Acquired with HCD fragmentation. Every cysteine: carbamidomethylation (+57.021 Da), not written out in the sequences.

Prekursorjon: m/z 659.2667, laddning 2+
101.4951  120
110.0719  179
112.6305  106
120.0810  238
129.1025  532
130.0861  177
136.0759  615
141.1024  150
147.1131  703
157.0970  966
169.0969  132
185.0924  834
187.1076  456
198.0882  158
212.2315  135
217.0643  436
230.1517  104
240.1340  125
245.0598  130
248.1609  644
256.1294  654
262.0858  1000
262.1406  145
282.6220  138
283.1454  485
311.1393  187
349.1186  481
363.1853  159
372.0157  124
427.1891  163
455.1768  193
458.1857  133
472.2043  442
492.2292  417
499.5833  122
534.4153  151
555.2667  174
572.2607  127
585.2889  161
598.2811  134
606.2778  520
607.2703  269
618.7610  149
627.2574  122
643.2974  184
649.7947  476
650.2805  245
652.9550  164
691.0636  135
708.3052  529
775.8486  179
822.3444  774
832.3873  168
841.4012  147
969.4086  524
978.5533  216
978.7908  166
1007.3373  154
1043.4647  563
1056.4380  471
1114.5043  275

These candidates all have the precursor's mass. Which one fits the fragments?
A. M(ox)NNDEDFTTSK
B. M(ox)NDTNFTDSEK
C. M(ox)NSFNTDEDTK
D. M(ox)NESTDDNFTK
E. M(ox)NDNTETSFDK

M(ox)NSFNTDEDTK, candidate C. How many b and y ions does each candidate match? 3 for A, 4 for B, 10 for C, 4 for D and 4 for E.

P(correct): 99%
Matched peaks:
- y1 +K, 147.1131
- y2 +T, 248.1609
- y3 +D, 363.1853
- y4 +E, 492.2292
- y6 +TD, 708.3052
- y7 +N, 822.3444
- y8 +F, 969.4086
- y9 +S, 1056.4380
- b2 +M(ox)N, 262.0858
- b3 +S, 349.1186
- y1-H2O, 129.1025
- y1-NH3, 130.0861
- y2-H2O, 230.1517
- b2-CH4SO, 198.0882
- b2-NH3, 245.0598
- immonium F, 120.0810